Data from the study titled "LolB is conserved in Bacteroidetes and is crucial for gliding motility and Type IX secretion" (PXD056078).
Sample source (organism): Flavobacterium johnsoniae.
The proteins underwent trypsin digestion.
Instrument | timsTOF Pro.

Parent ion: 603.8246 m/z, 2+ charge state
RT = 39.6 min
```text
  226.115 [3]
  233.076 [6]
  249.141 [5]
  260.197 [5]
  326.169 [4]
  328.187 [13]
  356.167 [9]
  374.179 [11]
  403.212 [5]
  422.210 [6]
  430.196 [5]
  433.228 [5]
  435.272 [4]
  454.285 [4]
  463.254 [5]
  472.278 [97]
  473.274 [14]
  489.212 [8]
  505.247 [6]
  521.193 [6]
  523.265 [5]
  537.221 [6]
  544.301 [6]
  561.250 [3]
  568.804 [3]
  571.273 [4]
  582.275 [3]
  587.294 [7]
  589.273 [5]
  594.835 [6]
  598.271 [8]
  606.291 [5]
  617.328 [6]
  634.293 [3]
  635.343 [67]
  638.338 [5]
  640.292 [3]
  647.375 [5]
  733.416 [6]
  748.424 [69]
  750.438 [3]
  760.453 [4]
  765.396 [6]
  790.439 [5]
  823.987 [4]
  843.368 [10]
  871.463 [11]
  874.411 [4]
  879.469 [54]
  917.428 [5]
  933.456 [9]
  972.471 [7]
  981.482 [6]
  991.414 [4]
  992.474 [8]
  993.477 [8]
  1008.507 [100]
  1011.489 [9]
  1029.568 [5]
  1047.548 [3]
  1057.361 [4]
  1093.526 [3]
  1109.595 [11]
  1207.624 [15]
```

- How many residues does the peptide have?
  It contains 10 residues.

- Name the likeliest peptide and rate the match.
  VVEMLYPDLK [0.99]

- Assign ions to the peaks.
  * 260.197 = y(2)
* 326.169 = internal PDL
* 328.187 = b(3)
* 472.278 = y(4)
* 505.247 = internal MLYP
* 617.328 = y(5)-H2O
* 635.343 = y(5)
* 748.424 = y(6)
* 879.469 = y(7)
* 1008.507 = y(8)